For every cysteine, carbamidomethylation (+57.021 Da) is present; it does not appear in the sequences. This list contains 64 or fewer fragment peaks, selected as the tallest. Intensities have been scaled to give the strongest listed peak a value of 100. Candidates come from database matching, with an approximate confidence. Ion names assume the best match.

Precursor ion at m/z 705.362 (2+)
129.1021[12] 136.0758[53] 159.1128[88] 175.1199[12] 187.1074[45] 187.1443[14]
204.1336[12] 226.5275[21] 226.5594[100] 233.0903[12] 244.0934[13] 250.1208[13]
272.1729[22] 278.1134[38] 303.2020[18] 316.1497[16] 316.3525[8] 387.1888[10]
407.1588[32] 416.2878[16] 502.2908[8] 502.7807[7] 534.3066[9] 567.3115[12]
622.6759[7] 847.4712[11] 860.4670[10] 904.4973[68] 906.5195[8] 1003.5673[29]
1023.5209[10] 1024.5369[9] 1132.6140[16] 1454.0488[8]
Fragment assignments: 204.1336 (y2); 303.2020 (y3); 416.2878 (y4); 860.4670 (y8); 1023.5209 (y9); 187.1074 (b2); 316.1497 (b3); 387.1888 (b4); 129.1021 (y1-H2O); 159.1128 (a2); 136.0758 (Imm-Y)
Candidate sequences:
* SVEAYDETVIVGK [0.99]
Monoisotopic mass: 1408.7086 Da
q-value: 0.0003
Protein match: Adenylyl cyclase-associated protein (FOMPIDRAFT_1110430, S8ETS5)
Location: 76-88
Measured neutral mass: 1408.709 Da
Residues the ladder does not order: S1-V2, D6-V9, G12-K13

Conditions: Derived from Fomitopsis pinicola. The protease used was trypsin. Mass spectrometer used: Orbitrap Exploris 480.